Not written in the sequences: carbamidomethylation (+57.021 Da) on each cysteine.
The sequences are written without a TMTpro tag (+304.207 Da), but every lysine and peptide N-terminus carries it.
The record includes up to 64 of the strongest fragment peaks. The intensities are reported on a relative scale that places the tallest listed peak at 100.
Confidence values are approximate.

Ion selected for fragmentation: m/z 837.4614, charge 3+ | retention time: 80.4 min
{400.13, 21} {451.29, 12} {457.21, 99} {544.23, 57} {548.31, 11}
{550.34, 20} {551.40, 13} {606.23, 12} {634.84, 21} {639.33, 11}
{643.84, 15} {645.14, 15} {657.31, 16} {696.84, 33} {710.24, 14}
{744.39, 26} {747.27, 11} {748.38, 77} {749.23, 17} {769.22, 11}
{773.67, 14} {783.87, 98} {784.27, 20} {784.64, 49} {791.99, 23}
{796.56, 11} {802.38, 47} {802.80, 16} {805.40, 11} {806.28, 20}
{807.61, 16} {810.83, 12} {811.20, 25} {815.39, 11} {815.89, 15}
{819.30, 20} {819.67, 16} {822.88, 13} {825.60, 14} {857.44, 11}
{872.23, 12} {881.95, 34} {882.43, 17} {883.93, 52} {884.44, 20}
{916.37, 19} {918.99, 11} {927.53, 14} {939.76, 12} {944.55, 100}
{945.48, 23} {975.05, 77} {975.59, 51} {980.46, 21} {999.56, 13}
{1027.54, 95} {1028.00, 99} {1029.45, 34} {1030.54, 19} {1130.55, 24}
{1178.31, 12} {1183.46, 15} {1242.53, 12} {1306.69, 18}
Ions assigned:
400.13 y4
457.21 y5
544.23 y6
550.34 a2
634.84 y14 2+
639.33 y7-H2O
657.31 y7
744.39 y8
748.38 b4
749.23 b4 iso1
783.87 y17 2+
791.99 b13 2+
857.44 y9
881.95 y19 2+
883.93 b15 2+
944.55 b6
945.48 b6 iso1
975.05 b17-H2O 2+
999.56 y11
1028.00 b18 2+
Matches:
- CLAVPVPNSPTAAAISISGPAGR (probable)
Mods: only the fixed ones
Calculated monoisotopic mass: 2509.3647 Da
Mass error: -0.9 ppm
Intensity explained: 50%
Bonds covered: 11 of 22
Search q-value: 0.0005
Species: Streptomyces formicae
Observed mass: 2509.362 Da
Residues the ladder does not order: C1-V4, P5-V6, P7-S9, P10-A12, P20-R23

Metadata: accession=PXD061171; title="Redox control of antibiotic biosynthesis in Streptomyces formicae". The sample was taken from Streptomyces formicae. The sample: material: whole-cell biomass; medium: SFM agar; time: 5 days growth. Protein cleavage by trypsin. The measurements used Orbitrap Eclipse as the mass spectrometer and CID for fragmentation. Fragment masses are of low resolution, good to about 0.5 m/z.